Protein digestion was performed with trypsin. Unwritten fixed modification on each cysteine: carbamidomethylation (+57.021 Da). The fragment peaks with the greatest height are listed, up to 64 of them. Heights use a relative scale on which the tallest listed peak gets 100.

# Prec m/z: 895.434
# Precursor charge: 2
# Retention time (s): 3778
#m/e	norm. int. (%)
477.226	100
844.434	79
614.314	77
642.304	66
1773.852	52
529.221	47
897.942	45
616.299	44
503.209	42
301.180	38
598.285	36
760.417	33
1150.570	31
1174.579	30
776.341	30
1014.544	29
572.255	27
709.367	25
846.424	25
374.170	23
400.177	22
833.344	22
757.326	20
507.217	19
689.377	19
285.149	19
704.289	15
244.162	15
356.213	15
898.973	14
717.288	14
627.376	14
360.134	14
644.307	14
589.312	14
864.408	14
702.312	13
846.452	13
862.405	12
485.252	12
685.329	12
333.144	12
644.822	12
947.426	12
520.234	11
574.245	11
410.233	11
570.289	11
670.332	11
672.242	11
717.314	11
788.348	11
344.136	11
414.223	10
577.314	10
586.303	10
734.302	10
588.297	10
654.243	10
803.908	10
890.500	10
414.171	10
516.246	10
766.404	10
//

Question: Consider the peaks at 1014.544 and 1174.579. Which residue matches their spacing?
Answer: Between the peaks lies a gap of 160.035, matching cysteine (C) with carbamidomethylation, for which the residue mass is 160.031.

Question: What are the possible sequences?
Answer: EMLEICGITEEQLPK
Probability: 99%

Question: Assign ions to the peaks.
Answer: 244.162 y2; 844.434 y7; 1014.544 y9; 1174.579 y10; 374.170 b3; 503.209 b4; 616.299 b5; 776.341 b6; 833.344 b7; 598.285 b5-H2O; 588.297 a5; 356.213 int(LEI); 360.134 int(TEE); 516.246 int(LEIC)

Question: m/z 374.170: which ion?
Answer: That peak, m/z 374.170, is b3: the first 3 residues (EML), charge 1+.

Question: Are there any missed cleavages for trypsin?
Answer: Missed cleavages: none.

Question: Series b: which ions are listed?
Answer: b3, b4, b5, b6 and b7.